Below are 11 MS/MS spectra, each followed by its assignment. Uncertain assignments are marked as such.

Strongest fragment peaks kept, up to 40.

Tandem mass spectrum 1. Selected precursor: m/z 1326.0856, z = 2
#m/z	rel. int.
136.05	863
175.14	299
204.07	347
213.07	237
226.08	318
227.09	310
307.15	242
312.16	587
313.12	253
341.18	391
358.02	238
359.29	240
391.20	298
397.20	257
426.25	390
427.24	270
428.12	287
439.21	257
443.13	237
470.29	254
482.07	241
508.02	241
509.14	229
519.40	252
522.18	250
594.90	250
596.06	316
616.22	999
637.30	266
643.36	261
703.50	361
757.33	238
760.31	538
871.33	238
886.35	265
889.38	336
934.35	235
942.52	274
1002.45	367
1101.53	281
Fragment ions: 175.14 (a2); 391.20 (y3); 426.25 (b5-H3PO4); 519.40 (y4); 616.22 (y5); 703.50 (y6); 757.33 (b8-H3PO4); 760.31 (y7); 871.33 (y8-H2O); 886.35 (b9-H3PO4); 889.38 (y8); 1002.45 (y9); 1101.53 (y10)
Call: TTGS[Phospho]PSDEEPEVLQVLEGSPQDEK
How sure: 70%
Alternative assignments: T[Phospho]TGSPSDEEPEVLQVLEGSPQDEK, 15%; TT[Phospho]GSPSDEEPEVLQVLEGSPQDEK, 10%
Positional isomers that this scan does not fully resolve.
Protein: Tau-tubulin kinase 2 (Ttbk2, Q3UVR3)
Residues: 574-597
Taxon: Mus musculus

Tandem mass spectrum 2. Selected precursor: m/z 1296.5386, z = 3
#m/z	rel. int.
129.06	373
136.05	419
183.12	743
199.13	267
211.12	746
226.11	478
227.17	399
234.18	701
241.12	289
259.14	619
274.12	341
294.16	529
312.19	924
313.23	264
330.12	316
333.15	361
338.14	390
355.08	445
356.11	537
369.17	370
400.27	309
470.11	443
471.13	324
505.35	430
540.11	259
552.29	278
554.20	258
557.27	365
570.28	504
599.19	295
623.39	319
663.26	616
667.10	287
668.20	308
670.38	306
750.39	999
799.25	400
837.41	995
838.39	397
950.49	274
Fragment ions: -
Call: none found

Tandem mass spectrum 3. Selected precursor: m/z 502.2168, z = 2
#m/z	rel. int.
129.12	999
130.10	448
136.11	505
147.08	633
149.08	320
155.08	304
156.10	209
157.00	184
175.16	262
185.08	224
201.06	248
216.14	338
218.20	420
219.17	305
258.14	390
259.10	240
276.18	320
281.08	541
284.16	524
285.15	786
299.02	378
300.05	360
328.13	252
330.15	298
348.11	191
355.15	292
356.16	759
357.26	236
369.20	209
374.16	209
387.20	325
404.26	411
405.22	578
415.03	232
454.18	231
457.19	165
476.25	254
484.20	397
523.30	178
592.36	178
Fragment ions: 129.12 (y1-H2O); 147.08 (y1); 216.14 (y2-H3PO4); 355.15 (b3); 523.30 (b5); 592.36 (b6-H3PO4)
Call: QLLAPS[Phospho]S[Phospho]K
How sure: 65%
Alternative assignments: LS[Phospho]YGPEEK selected as M+1, 10%; other, 25%
Different peptides fit this precursor.

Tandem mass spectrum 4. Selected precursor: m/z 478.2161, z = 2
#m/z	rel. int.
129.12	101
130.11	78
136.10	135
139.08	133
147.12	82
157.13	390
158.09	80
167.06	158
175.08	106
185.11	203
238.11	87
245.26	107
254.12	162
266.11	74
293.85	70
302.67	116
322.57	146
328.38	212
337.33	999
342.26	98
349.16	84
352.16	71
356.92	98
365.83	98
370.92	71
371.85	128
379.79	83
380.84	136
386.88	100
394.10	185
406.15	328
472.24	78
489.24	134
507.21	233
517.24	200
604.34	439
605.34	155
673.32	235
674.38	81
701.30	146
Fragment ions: 157.13 (a2); 167.06 (b2-H2O); 175.08 (y1); 185.11 (b2); 254.12 (b3-H3PO4); 293.85 (y6-H2O^2); 302.67 (y6^2); 337.33 (y7-H3PO4^2); 349.16 (y3); 352.16 (b3); 406.15 (y4); 489.24 (y5-H2O); 507.21 (y5); 604.34 (y6); 605.34 (y6 13C); 673.32 (y7-H3PO4); 674.38 (y7-H3PO4 13C)
Call: ALS[Phospho]PTGSSR
How sure: 99%
Precursor mass error: +0.5 ppm
Matched intensity: 60%
Bonds covered: 6 of 8
Protein: Protein unc-13 homolog A (Unc13a, Q4KUS2)
Residues: 253-261
Taxon: Mus musculus

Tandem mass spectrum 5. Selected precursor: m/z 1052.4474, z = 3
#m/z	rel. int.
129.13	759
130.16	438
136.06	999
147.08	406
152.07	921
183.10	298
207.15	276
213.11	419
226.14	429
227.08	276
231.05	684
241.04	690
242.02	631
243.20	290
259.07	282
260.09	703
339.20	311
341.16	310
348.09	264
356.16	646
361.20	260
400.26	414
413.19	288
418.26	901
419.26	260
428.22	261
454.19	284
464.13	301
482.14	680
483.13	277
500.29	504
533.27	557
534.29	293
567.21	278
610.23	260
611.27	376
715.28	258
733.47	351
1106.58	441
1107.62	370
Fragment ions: -
Call: unknown

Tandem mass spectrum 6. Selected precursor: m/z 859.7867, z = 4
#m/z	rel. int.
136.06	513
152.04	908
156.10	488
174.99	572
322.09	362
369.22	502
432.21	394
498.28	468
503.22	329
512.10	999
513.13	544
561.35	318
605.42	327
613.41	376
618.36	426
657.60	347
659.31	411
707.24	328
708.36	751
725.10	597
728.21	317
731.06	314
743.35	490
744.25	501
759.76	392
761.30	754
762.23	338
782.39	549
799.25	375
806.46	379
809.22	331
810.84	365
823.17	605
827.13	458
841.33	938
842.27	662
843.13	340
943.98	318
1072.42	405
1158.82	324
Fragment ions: -
Call: no peptide assigned

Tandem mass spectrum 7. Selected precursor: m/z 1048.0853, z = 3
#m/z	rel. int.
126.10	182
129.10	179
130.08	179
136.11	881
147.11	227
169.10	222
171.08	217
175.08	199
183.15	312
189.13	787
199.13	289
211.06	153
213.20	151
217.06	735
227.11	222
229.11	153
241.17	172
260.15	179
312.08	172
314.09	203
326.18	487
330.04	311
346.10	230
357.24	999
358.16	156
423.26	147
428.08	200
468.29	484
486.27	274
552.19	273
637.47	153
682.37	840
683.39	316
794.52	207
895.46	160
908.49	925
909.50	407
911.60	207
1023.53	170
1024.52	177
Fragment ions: -
Call: no confident match

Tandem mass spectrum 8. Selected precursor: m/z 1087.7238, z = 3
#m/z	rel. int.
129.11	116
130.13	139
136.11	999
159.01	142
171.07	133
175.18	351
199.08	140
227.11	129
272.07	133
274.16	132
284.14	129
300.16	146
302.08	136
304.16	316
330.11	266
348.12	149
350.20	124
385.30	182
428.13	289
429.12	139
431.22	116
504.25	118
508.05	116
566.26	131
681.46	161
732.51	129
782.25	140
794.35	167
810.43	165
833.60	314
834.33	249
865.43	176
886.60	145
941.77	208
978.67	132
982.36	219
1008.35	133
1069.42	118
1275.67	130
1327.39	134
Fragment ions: -
Call: unknown

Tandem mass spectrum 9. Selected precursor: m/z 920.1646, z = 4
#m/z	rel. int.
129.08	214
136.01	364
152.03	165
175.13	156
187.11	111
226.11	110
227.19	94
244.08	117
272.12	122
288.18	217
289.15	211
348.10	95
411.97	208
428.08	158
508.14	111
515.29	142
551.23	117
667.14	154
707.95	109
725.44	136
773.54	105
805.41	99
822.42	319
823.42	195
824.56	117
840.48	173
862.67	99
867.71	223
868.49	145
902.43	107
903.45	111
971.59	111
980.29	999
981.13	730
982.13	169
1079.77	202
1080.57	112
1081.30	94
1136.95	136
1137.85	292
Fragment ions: -
Call: no peptide assigned

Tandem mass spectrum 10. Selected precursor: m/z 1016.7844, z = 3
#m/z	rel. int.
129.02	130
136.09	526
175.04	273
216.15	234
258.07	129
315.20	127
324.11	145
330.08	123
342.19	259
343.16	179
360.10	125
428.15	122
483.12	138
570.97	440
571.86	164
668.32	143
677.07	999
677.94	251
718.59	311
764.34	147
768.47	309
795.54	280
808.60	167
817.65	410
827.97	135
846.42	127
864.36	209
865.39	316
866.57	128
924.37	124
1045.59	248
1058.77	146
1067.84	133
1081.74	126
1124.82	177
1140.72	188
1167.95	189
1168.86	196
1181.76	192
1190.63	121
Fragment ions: -
Call: unknown

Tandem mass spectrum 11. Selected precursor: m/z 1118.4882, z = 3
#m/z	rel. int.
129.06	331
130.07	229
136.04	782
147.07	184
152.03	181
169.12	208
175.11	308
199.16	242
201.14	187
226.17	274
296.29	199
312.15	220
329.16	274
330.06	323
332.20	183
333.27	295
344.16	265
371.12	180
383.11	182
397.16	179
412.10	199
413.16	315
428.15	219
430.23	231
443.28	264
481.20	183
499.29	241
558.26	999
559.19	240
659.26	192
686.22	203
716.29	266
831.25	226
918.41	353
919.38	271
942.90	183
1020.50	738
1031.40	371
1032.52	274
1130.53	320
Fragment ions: -
Call: unidentified

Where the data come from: Sample from Mus musculus. Note that the instrument was Orbitrap Fusion Lumos. The fragment scans are low resolution (about ±0.5 m/z).